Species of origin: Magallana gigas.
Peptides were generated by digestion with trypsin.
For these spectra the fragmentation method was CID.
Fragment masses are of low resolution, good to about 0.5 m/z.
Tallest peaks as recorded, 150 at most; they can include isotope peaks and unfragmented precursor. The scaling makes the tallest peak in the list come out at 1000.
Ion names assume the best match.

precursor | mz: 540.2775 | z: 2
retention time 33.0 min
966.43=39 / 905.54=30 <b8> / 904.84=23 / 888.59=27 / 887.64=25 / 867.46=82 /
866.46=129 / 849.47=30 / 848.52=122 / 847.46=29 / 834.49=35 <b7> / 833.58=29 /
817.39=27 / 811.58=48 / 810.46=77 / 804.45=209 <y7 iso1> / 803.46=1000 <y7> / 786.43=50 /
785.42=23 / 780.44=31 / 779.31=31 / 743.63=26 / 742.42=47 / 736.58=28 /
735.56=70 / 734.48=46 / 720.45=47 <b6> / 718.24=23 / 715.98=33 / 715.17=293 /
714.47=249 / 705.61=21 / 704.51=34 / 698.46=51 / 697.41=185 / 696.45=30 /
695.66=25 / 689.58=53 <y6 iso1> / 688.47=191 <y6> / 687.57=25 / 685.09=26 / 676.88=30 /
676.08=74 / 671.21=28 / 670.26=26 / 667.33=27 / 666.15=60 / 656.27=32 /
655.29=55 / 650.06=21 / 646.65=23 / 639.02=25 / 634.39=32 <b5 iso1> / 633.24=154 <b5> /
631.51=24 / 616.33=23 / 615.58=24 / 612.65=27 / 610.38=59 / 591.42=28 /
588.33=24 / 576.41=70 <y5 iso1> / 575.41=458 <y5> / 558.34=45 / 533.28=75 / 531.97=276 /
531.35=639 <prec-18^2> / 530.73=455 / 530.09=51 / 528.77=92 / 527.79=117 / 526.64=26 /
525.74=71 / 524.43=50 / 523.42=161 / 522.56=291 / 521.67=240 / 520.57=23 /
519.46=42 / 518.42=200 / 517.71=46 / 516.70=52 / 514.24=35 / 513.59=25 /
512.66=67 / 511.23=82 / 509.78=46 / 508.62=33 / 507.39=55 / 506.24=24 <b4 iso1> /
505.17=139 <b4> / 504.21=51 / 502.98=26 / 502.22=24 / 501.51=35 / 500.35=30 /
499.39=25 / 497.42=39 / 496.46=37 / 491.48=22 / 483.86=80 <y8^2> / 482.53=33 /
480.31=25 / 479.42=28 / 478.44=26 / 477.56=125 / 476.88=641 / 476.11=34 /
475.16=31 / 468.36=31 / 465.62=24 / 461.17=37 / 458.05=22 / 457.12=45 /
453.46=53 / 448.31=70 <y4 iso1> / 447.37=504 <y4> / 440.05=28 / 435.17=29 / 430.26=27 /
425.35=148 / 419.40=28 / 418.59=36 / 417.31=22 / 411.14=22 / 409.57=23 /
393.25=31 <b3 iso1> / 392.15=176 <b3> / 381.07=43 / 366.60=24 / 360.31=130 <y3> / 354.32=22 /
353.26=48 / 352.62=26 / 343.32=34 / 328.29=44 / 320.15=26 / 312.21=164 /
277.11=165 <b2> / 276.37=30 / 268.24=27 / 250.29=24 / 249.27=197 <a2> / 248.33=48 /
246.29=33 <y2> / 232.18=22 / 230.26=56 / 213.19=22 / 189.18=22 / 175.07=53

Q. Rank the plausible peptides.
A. LYDLQSNAR, probability 99%

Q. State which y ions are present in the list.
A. y2, y3, y4, y5, y6, y7 and y8.